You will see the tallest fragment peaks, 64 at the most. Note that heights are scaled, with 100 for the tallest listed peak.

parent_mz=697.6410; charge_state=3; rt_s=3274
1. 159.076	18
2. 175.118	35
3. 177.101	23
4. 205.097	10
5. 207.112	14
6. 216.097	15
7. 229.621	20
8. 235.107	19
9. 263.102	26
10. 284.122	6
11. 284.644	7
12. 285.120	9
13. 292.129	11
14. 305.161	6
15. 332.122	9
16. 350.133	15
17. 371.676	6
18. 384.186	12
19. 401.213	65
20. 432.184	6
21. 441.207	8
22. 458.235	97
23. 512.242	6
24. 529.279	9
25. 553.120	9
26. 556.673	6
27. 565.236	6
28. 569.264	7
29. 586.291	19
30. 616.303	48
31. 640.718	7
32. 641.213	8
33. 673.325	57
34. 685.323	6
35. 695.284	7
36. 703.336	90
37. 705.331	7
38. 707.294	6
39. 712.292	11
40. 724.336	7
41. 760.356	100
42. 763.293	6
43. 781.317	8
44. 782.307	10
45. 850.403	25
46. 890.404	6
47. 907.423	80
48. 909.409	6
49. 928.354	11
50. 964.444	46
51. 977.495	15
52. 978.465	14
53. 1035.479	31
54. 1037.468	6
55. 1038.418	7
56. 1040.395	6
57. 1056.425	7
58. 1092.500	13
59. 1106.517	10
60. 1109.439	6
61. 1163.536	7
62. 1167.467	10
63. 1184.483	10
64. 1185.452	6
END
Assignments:
m/z 175.118: y1 +R
m/z 458.235: y3 +PE(cam)
m/z 229.621: y3^2
m/z 586.291: y4 +Q
m/z 673.325: y5 +S
m/z 760.356: y6 +S
m/z 907.423: y7 +F
m/z 964.444: y8 +G
m/z 1035.479: y9 +A
m/z 1092.500: y10 +G
m/z 1163.536: y11 +A
m/z 263.102: b2 +FD
m/z 350.133: b3 +S
m/z 712.292: b6 +FNT
m/z 1056.425: b10
m/z 1184.483: b12 +AG
m/z 441.207: y3-17
m/z 569.264: y4-17
m/z 284.644: y4-18^2
m/z 371.676: y6-18^2
m/z 890.404: y7-17
m/z 332.122: b3-18
m/z 781.317: b7-18
m/z 1038.418: b10-18
m/z 1109.439: b11-18
m/z 235.107: a2
m/z 177.101: internal GF-28
m/z 205.097: internal GF
m/z 216.097: internal NT
m/z 284.122: internal PE(cam)
m/z 292.129: internal GFS
Ranking:
* FDSFNTSEAGAGFSSQPE(cam)R, about even
* FDSFNTSE(cam)AGAGFSSQPER, less likely
Observed mass: 2089.901 Da

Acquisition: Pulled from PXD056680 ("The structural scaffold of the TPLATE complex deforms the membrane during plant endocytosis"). Species sampled: Arabidopsis thaliana. Protease: trypsin.